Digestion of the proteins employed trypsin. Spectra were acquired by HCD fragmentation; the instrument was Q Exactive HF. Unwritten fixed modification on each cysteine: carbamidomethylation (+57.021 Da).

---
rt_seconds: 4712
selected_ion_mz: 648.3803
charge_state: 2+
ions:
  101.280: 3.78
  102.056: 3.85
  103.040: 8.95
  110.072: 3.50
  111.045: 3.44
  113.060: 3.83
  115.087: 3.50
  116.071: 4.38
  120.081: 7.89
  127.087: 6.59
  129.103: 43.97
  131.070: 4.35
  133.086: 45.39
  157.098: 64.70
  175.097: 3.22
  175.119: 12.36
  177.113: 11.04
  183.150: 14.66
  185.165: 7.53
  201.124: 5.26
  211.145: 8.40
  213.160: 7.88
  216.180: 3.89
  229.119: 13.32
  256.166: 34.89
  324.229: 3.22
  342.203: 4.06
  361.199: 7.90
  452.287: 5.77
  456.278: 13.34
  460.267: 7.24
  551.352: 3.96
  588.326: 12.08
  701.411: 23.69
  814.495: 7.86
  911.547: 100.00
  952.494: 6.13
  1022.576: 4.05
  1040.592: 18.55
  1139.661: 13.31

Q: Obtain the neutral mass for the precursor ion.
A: Mass (neutral) 1294.746 Da, computed as (m/z − 1.00728) × 2.

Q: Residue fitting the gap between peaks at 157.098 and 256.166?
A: A difference of 99.068 is observed; it matches valine (V), residue mass 99.068.

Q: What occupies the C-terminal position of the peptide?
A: Arginine, R.

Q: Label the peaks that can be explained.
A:
y1 +R 175.119
y2 +W 361.199
y3 +V 460.267
y4 +Q 588.326
y5 +L 701.411
y6 +I 814.495
y7 +P 911.547
y7²⁺ 456.278
y8 +E 1040.592
y9 +V 1139.661
b1 +[Carbamyl]-I 157.098
b2 +V 256.166
y8-H2O 1022.576
a1 129.103
PI-CO internal 183.150
VE-CO internal 201.124
PI internal 211.145
VE internal 229.119
PIL internal 324.229
PILQ internal 452.287
imm(E) 102.056

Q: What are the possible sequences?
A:
#1 [Carbamyl]-IVEPILQVWR [highly likely, 85%]

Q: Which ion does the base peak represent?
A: What appears at m/z 911.547 is y7, namely the last 7 residues (PILQVWR), charge 1+.

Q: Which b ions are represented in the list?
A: b1 and b2.

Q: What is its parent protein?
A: Glucose-6-phosphate 1-dehydrogenase (zwf, A0A0S4KR21), residues 427 to 436.

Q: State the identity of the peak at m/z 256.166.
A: The peak at m/z 256.166 comes from b2, that is, the first 2 residues (IV), charge 1+.